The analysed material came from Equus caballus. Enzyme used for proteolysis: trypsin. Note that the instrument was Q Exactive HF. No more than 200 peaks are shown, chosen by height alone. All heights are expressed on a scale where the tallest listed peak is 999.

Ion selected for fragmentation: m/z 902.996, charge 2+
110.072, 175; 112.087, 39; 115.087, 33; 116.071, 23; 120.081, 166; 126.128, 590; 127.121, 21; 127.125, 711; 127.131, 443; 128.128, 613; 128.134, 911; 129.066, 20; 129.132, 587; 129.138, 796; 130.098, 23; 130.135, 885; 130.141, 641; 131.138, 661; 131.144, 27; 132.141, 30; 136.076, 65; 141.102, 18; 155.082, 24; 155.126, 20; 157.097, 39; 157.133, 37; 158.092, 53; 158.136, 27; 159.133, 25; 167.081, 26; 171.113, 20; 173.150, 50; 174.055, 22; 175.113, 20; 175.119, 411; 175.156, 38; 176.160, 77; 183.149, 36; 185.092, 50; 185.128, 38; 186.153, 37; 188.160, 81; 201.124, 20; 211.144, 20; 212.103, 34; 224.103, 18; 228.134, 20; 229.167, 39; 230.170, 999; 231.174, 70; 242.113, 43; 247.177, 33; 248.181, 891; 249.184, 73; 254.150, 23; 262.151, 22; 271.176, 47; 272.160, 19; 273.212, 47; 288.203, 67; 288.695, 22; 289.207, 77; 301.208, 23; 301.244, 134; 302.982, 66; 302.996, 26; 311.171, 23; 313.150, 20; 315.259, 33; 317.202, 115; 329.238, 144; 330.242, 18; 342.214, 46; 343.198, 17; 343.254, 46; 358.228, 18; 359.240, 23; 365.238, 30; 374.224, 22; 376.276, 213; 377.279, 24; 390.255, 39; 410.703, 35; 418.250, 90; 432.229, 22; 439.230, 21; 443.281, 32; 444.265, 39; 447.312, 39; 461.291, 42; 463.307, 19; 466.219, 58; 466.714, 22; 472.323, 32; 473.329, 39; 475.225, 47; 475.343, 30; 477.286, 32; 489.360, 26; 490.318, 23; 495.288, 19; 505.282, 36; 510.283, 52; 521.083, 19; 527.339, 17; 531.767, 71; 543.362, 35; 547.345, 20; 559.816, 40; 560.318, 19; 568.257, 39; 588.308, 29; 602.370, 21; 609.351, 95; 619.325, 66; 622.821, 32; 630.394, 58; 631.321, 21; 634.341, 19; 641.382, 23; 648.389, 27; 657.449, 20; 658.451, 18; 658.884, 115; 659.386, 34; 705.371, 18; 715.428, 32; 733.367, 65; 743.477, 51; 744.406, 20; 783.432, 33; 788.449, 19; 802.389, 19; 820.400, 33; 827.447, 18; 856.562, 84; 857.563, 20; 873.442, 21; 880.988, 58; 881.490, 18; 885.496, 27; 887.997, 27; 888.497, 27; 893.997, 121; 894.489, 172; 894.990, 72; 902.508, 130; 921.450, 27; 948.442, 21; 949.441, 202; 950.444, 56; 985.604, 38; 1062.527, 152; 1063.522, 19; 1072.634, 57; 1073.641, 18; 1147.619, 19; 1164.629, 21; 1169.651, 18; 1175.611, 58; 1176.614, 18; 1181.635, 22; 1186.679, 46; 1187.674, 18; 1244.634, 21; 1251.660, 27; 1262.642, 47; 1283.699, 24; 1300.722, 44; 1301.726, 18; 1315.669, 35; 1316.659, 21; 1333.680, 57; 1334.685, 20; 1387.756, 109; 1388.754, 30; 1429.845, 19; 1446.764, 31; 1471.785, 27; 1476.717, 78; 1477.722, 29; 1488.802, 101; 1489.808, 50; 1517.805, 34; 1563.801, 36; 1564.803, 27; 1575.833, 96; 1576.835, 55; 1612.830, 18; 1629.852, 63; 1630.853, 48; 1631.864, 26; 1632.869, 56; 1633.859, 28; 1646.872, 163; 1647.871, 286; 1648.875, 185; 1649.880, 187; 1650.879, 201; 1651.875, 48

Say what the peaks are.
175.12 -> y1; 288.20 -> y2; 359.24 -> y3; 472.32 -> y4; 543.36 -> y5; 630.39 -> y6; 743.48 -> y7; 856.56 -> y8; 985.60 -> y9; 1072.63 -> y10; 1186.68 -> y11; 1300.72 -> y12; 1387.76 -> y13; 1488.80 -> y14; 317.20 -> b1; 418.25 -> b2; 505.28 -> b3; 619.33 -> b4; 733.37 -> b5; 820.40 -> b6; 949.44 -> b7; 1062.53 -> b8; 1175.61 -> b9; 1262.64 -> b10; 1333.68 -> b11; 1446.76 -> b12; 1517.81 -> b13; 158.09 -> y1-NH3; 271.18 -> y2-NH3; 342.21 -> y3-NH3; 1169.65 -> y11-NH3; 1283.70 -> y12-NH3; 1471.79 -> y14-NH3; 802.39 -> b6-H2O; 1244.63 -> b10-H2O; 1315.67 -> b11-H2O; 289.21 -> a1; 390.26 -> a2; 477.29 -> a3; 705.37 -> a5; 921.45 -> a7; 1147.62 -> a9; 1489.81 -> a13; 894.00 -> precursor-H2O^2; 894.49 -> precursor-NH3^2; 254.15 -> int LSA-H2O; 272.16 -> int LSA; 343.20 -> int SALA; 112.09 -> R-NH3 immonium; 230.17 -> tag ion; 126.13 -> tag reporter; 127.12 -> tag reporter; 127.13 -> tag reporter; 127.13 -> tag reporter; 128.13 -> tag reporter; 128.13 -> tag reporter; 129.13 -> tag reporter; 129.14 -> tag reporter; 130.14 -> tag reporter; 130.14 -> tag reporter; 131.14 -> tag reporter; 131.14 -> tag reporter; 132.14 -> tag reporter M+1; 231.17 -> tag ion M+1; 857.56 -> y8 M+1; 894.99 -> precursor-NH3^2 M+1; 950.44 -> b7 M+1; 1063.52 -> b8 M+1; 1073.64 -> y10 M+1; 1176.61 -> b9 M+1; 1187.67 -> y11 M+1; 1301.73 -> y12 M+1; 1334.69 -> b11 M+1; 1388.75 -> y13 M+1

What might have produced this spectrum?
[TMT6plex]-STSNNSELLSALALR (0.99)

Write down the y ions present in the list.
y1, y2, y3, y4, y5, y6, y7, y8, y9, y10, y11, y12, y13 and y14.

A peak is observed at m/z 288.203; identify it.
The signal at m/z 288.203 corresponds to y2, namely the last 2 residues (LR), charge 1+.